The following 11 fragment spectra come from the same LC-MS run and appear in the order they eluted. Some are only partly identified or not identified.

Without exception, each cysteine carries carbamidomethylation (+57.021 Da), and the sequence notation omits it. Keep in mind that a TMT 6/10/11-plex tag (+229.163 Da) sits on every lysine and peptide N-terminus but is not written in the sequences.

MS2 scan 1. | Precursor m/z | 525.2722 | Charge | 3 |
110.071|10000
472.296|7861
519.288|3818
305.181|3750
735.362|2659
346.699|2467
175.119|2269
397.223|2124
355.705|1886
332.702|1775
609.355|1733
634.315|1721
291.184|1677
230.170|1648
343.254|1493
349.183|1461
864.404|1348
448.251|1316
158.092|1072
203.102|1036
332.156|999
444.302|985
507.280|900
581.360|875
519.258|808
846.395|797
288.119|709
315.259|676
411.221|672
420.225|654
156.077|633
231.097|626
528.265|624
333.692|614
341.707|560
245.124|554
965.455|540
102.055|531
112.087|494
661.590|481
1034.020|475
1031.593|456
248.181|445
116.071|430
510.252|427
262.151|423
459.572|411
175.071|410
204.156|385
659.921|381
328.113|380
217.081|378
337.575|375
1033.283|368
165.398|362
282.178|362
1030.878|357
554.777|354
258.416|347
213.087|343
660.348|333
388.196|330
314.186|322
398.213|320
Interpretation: IEHTETDAVSSR (high)
Fragment matches: 175.119: y1, 262.151: y2, 349.183: y3, 448.251: y4, 519.288: y5, 634.315: y6, 735.362: y7, 864.404: y8, 965.455: y9, 343.254: b1, 472.296: b2, 609.355: b3, 305.181: b3++, 355.705: b4++, 420.225: b5++, 528.265: b7++, 158.092: y1-NH3, 245.124: y2-NH3, 332.156: y3-NH3, 846.395: y8-H2O, 346.699: b4-H2O++, 411.221: b5-H2O++, 519.258: b7-H2O++, 554.777: b8-H2O++, 315.259: a1, 444.302: a2, 581.360: a3, 175.071: int(SS), 203.102: int(TE-CO), 213.087: int(TE-H2O), 217.081: int(TD), 231.097: int(TE), 288.119: int(TDA), 102.055: E immonium, 110.071: H immonium, 112.087: R-NH3 immonium, 230.170: cleaved tag

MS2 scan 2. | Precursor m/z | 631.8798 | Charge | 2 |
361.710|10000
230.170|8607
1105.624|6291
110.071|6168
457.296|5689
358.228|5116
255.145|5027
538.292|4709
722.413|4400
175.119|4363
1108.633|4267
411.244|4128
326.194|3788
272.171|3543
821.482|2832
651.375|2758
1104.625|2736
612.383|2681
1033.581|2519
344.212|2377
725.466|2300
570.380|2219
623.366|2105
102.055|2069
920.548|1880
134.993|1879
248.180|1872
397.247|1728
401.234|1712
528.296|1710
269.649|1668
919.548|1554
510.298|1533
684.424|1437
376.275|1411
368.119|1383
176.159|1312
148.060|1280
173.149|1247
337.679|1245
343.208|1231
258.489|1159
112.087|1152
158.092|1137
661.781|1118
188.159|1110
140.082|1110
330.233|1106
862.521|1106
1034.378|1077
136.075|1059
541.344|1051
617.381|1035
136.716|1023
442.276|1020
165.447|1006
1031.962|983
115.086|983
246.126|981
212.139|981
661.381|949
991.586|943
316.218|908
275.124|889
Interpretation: NGHLAVVAPR (high)
Fragment matches: 175.119: y1, 272.171: y2, 343.208: y3, 442.276: y4, 541.344: y5, 612.383: y6, 725.466: y7, 862.521: y8, 919.548: y9, 344.212: b1, 401.234: b2, 538.292: b3, 651.375: b4, 722.413: b5, 361.710: b5++, 821.482: b6, 411.244: b6++, 920.548: b7, 991.586: b8, 158.092: y1-NH3, 255.145: y2-NH3, 316.218: a1, 510.298: a3, 623.366: parent-NH3++, 110.071: H immonium, 112.087: R-NH3 immonium, 230.170: cleaved tag

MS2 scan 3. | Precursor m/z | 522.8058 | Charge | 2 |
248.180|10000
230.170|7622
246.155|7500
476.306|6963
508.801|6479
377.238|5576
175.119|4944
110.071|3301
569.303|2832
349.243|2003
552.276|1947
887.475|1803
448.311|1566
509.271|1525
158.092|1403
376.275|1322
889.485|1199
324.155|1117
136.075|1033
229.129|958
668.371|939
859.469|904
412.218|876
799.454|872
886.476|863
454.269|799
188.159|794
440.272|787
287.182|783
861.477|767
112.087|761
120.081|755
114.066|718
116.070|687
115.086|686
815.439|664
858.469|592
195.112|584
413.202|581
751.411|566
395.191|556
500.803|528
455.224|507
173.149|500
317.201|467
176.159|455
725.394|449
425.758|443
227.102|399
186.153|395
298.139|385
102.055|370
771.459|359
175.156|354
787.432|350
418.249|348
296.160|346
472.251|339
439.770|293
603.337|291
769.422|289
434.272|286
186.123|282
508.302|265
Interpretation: FVPPEAR (high)
Fragment matches: 175.119: y1, 246.155: y2, 472.251: y4, 569.303: y5, 668.371: y6, 377.238: b1, 476.306: b2, 799.454: b5, 158.092: y1-NH3, 229.129: y2-NH3, 455.224: y4-NH3, 552.276: y5-NH3, 349.243: a1, 448.311: a2, 771.459: a5, 195.112: int(PP), 227.102: int(PE), 298.139: int(PEA), 324.155: int(PPE), 395.191: int(PPEA), 102.055: E immonium, 112.087: R-NH3 immonium, 120.081: F immonium, 230.170: cleaved tag

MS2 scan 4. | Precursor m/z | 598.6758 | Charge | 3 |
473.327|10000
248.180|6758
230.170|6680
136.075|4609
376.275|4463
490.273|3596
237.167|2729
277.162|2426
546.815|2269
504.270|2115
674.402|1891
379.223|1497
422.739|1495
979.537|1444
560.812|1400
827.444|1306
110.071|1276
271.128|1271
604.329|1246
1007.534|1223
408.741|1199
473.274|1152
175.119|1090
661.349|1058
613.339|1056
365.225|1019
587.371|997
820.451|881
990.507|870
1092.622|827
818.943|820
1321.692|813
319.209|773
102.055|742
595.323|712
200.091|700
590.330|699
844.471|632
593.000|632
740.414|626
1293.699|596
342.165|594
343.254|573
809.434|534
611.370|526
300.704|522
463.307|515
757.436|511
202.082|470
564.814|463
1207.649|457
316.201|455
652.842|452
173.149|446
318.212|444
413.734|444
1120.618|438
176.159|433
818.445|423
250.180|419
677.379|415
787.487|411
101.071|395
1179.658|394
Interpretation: IREESYLSNPK (high)
Fragment matches: 376.275: y1, 473.327: y2, 237.167: y2++, 587.371: y3, 674.402: y4, 787.487: y5, 343.254: b1, 250.180: b2++, 757.436: b4, 379.223: b4++, 844.471: b5, 422.739: b5++, 1007.534: b6, 504.270: b6++, 1120.618: b7, 560.812: b7++, 1207.649: b8, 604.329: b8++, 1321.692: b9, 661.349: b9++, 611.370: b3-NH3, 740.414: b4-NH3, 827.444: b5-NH3, 413.734: b5-H2O++, 990.507: b6-NH3, 595.323: b8-H2O++, 652.842: b9-NH3++, 979.537: a6, 1092.622: a7, 1179.658: a8, 1293.699: a9, 593.000: parent-NH3+++, 202.082: int(SN), 102.055: E immonium, 136.075: Y immonium, 230.170: cleaved tag

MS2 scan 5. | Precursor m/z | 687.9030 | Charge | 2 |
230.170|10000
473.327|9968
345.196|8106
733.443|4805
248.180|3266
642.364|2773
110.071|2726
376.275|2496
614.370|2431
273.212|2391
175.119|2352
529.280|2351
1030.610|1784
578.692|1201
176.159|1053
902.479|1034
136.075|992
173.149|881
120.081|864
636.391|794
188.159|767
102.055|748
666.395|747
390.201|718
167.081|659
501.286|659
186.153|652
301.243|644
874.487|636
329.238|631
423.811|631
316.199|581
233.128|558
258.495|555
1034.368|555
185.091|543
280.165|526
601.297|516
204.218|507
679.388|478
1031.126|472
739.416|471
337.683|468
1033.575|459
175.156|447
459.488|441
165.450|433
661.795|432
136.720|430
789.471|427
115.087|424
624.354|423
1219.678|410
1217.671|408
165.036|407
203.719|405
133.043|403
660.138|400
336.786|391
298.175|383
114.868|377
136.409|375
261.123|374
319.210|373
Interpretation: DPSLPYPK (high)
Fragment matches: 376.275: y1, 473.327: y2, 636.391: y3, 733.443: y4, 1030.610: y7, 345.196: b1, 529.280: b3, 642.364: b4, 739.416: b5, 902.479: b6, 624.354: b4-H2O, 501.286: a3, 614.370: a4, 874.487: a6, 679.388: parent-NH3++, 167.081: int(PS-H2O), 185.091: int(PS), 233.128: int(PY-CO), 261.123: int(PY), 280.165: int(PSL-H2O), 298.175: int(PSL), 136.075: Y immonium, 230.170: cleaved tag

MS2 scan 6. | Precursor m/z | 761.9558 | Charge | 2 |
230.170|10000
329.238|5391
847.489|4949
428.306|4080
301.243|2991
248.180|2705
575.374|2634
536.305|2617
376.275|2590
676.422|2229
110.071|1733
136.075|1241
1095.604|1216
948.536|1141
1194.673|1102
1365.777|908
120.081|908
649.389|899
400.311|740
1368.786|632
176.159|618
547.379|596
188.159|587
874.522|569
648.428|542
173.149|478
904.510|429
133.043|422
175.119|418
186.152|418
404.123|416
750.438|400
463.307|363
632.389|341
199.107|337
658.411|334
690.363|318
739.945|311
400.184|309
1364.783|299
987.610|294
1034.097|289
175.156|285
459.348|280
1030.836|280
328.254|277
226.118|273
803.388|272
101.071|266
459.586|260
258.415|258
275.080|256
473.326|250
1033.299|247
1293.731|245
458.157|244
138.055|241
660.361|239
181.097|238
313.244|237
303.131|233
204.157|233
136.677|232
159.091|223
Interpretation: VVFTPTICK (high)
Fragment matches: 376.275: y1, 536.305: y2, 649.389: y3, 750.438: y4, 847.489: y5, 948.536: y6, 1095.604: y7, 1194.673: y8, 329.238: b1, 428.306: b2, 575.374: b3, 676.422: b4, 874.522: b6, 987.610: b7, 658.411: b4-H2O, 301.243: a1, 400.311: a2, 547.379: a3, 648.428: a4, 181.097: int(TP-H2O), 199.107: int(TP), 120.081: F immonium, 133.043: C(cam) immonium, 230.170: cleaved tag

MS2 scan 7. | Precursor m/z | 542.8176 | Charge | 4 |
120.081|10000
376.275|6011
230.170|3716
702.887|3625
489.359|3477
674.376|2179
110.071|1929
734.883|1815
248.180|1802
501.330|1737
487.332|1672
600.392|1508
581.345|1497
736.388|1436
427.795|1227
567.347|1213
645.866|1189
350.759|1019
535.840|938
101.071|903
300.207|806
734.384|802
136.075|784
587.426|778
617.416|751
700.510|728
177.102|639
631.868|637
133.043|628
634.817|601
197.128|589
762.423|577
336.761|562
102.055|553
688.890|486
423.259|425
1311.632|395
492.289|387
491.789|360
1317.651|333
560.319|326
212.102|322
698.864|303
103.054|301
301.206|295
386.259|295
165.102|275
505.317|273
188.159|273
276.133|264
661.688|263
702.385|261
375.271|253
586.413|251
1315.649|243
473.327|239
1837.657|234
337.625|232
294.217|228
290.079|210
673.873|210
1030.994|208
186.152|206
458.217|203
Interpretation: KIPGFCEGGFQIK (high)
Fragment matches: 376.275: y1, 489.359: y2, 617.416: y3, 587.426: b1, 294.217: b1++, 700.510: b2, 350.759: b2++, 427.795: b4++, 501.330: b5++, 581.345: b6++, 645.866: b7++, 674.376: b8++, 702.887: b9++, 600.392: y3-NH3, 276.133: int(FQ), 290.079: int(CE), 101.071: Q immonium, 102.055: E immonium, 120.081: F immonium, 133.043: C(cam) immonium, 230.170: cleaved tag

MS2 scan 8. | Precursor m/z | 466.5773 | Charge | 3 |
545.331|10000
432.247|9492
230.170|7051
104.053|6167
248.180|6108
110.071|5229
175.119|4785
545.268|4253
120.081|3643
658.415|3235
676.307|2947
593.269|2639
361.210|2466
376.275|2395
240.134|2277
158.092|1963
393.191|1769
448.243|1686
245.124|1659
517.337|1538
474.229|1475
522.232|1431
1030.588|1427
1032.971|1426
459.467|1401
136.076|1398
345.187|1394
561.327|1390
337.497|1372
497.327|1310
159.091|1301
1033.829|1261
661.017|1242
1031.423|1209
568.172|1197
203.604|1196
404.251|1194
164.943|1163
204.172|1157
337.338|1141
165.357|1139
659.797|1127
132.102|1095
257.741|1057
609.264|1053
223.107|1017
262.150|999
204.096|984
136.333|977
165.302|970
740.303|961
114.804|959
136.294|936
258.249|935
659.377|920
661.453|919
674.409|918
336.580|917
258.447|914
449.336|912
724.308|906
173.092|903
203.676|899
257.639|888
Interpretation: MALLM[+15.9949]AEMSR (high)
Fragment matches: 175.119: y1, 262.150: y2, 393.191: y3, 522.232: y4, 593.269: y5, 740.303: y6, 361.210: b1, 432.247: b2, 545.331: b3, 658.415: b4, 158.092: y1-NH3, 245.124: y2-NH3, 676.307: y6-CH4SO, 404.251: a2, 517.337: a3, 104.053: M immonium, 230.170: cleaved tag

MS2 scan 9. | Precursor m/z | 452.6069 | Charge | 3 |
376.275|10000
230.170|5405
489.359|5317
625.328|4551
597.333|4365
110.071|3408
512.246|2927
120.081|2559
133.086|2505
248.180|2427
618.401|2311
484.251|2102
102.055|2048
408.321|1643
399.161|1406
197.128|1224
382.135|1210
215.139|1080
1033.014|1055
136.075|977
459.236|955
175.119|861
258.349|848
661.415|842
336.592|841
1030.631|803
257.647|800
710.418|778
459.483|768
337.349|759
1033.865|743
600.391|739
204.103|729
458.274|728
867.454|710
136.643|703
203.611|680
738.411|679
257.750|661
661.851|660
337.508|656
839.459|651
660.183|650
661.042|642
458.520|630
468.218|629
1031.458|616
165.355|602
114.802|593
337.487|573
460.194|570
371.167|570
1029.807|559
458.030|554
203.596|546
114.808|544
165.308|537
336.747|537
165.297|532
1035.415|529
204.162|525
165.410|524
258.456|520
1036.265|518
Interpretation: FTM[+15.9949]IEIK (medium)
Fragment matches: 376.275: y1, 489.359: y2, 618.401: y3, 625.328: b3, 738.411: b4, 867.454: b5, 600.391: y3-H2O, 597.333: a3, 839.459: a5, 102.055: E immonium, 120.081: F immonium, 230.170: cleaved tag

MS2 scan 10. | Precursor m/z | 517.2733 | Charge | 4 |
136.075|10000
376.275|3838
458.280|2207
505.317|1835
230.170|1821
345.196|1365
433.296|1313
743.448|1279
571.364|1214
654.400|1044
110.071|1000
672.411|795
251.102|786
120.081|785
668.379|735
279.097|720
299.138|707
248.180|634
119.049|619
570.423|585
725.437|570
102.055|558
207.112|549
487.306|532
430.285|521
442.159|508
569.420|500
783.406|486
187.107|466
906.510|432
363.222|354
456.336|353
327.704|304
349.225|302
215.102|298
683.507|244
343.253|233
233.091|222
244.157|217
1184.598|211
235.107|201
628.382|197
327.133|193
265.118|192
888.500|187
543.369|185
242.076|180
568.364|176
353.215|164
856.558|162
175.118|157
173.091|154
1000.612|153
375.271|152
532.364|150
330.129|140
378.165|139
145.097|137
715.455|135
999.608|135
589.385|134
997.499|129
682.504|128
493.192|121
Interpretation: DLLTAYYDVDYEK (high)
Fragment matches: 376.275: y1, 505.317: y2, 668.379: y3, 783.406: y4, 997.499: y6, 345.196: b1, 458.280: b2, 571.364: b3, 672.411: b4, 743.448: b5, 906.510: b6, 1184.598: b8, 487.306: y2-H2O, 244.157: y2-H2O++, 654.400: b4-H2O, 725.437: b5-H2O, 888.500: b6-H2O, 430.285: a2, 543.369: a3, 715.455: a5, 145.097: int(TA-CO), 173.091: int(TA), 187.107: int(DV-CO), 207.112: int(AY-CO), 215.102: int(DV), 235.107: int(AY), 251.102: int(YD-CO), 279.097: int(YD), 299.138: int(YY-CO), 327.133: int(YY), 330.129: int(DVD), 378.165: int(YDV), 442.159: int(YYD), 493.192: int(YDVD), 102.055: E immonium, 136.075: Y immonium, 230.170: cleaved tag

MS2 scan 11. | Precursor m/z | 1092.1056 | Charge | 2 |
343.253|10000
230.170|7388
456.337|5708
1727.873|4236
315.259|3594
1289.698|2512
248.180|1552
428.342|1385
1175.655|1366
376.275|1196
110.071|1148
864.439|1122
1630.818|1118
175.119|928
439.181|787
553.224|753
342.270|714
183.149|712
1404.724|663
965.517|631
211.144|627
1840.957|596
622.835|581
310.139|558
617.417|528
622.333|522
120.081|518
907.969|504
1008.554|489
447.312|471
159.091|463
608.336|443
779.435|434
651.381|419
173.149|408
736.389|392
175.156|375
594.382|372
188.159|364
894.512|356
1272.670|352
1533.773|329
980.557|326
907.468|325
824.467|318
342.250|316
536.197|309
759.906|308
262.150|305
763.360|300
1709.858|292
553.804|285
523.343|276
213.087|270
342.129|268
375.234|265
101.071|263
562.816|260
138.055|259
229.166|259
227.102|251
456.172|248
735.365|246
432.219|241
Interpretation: LLPPEDNPLWQYLLSR (high)
Fragment matches: 175.119: y1, 262.150: y2, 375.234: y3, 651.381: y5, 779.435: y6, 965.517: y7, 1175.655: y9, 1289.698: y10, 1404.724: y11, 1533.773: y12, 1630.818: y13, 1727.873: y14, 864.439: y14++, 1840.957: y15, 343.253: b1, 456.337: b2, 894.512: b6, 1008.554: b7, 1272.670: y10-NH3, 1709.858: y14-H2O, 315.259: a1, 428.342: a2, 980.557: a7, 183.149: int(LP-CO), 211.144: int(LP), 227.102: int(PE), 342.129: int(PED), 439.181: int(PPED), 456.172: int(PEDN), 553.224: int(PPEDN), 101.071: Q immonium, 159.091: W immonium, 230.170: cleaved tag

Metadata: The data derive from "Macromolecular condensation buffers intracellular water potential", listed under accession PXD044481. The sample is from Mus musculus. Conditions of this sample: material: primary lung fibroblasts; tmt channels: control, hypoosmotic, hyperosmotic, low temperature, high temperature (duplicates) mixed in one run. The enzyme used for digestion was trypsin. Which instrument and fragmentation? Q Exactive and HCD.